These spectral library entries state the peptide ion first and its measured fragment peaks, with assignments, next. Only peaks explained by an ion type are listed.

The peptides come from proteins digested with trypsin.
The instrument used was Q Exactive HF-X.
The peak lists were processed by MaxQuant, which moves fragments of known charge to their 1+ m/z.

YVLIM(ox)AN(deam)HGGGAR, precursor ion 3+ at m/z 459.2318
110.072	35	imm. H
136.076	999	imm. Y
175.119	117	y1
199.181	194	internal LI-CO
227.176	84	internal LI
235.144	612	a2
263.139	152	b2
277.643	62	y6++
360.199	27	y4
374.210	45	internal LIM(ox)
417.220	192	y5
468.736	70	y10-CH4SO++
492.222	49	y10-NH3++
500.735	69	y10++
525.278	23	y11-CH4SO++
554.279	371	y6
557.278	29	y11++
669.306	281	y7
740.342	244	y8
823.381	232	y9-CH4SO
887.379	330	y9
ID confidence: 99%

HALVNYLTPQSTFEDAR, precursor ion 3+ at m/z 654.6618
101.071	108	imm. Q
110.071	367	imm. H
120.081	121	imm. F
136.076	400	imm. Y
175.118	138	y1
181.108	63	a2
209.103	80	b2
226.118	205	internal PQ
246.156	524	y2
313.148	134	internal PQS
456.749	79	b8++
535.297	380	b5
637.290	91	y5
670.366	71	a6
698.361	663	b6
738.338	86	y6
811.449	180	b7
825.371	461	y7
912.495	73	b8
953.430	195	y8
1050.483	999	y9
1151.527	186	y10
ID confidence: 99%

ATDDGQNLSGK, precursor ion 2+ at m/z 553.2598
129.102	737	y1-H2O
130.086	197	y1-NH3
145.097	978	a2
147.113	270	y1
155.081	275	b2-H2O
173.092	624	b2
204.134	281	y2
270.107	220	b3-H2O
291.166	648	y3
404.250	177	y4
518.291	350	y5
703.371	580	y7
815.344	260	b8
818.401	473	y8
916.401	92	y9-NH3
933.426	999	y9
ID confidence: 99%